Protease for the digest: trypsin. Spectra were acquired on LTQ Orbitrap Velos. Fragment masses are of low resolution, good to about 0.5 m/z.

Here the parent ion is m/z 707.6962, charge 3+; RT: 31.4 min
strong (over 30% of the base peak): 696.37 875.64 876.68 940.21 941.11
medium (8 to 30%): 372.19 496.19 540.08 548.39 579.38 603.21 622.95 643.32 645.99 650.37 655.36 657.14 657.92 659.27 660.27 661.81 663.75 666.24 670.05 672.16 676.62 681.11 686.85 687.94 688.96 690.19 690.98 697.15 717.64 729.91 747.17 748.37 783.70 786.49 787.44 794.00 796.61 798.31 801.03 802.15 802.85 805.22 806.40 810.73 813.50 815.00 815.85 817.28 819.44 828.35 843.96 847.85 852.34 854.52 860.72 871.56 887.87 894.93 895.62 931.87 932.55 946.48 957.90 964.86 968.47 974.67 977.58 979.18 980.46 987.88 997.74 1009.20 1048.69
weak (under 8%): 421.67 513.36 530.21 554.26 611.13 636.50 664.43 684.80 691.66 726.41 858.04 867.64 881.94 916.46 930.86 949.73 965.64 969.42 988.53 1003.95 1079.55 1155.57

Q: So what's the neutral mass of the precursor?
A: (m/z − 1.00728) × 3 = 2120.067 Da.

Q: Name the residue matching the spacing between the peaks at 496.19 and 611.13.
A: Spacing 114.94 -> aspartate (D), residue mass 115.03.

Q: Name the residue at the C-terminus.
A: Lysine, i.e. K.

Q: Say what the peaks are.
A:
b3	372.19
y3	496.19
y4	611.13
y10++ or b16+++	659.27
y13++	802.15
b14++	813.50
y14++	875.64
b15++	894.93
y15++	940.21
y16++	1003.95

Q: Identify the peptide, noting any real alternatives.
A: NKEFAVDIIKNTHDYWK
Match confidence: 0.99

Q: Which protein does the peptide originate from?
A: inorganic diphosphatase (Ppa1, Q499R7), residues 254 to 270.

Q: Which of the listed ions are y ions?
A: y3, y4, y13, y14, y15 and y16.

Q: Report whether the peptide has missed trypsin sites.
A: Number missed: 2, directly after K2 and K10.